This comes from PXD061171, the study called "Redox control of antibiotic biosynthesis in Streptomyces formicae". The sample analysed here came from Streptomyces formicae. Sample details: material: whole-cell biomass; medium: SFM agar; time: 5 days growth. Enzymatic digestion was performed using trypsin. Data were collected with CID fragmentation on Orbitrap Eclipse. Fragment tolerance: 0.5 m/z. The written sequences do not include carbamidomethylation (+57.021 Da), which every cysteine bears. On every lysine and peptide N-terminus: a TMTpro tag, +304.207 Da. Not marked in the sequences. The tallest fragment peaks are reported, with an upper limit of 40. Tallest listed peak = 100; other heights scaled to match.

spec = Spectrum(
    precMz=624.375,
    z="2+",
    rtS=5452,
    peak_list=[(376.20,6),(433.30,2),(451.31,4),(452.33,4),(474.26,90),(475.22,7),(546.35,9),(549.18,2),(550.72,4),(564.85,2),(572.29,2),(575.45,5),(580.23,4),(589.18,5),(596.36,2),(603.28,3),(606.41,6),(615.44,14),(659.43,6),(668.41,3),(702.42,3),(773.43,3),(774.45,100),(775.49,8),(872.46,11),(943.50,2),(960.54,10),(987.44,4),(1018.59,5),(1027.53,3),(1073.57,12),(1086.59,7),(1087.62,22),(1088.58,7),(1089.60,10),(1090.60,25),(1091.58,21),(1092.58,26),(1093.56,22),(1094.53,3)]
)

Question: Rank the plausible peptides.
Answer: {"AGIIDWLR": "almost certain, 99%"}

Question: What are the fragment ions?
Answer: 376.20: b1, 433.30: b2, 474.26: y3, 475.22: y3 isotope, 546.35: b3, 572.29: y4-NH3, 615.44: prec-H2O^2, 659.43: b4, 702.42: y5, 774.45: b5, 775.49: b5 isotope, 872.46: y7, 960.54: b6, 1073.57: b7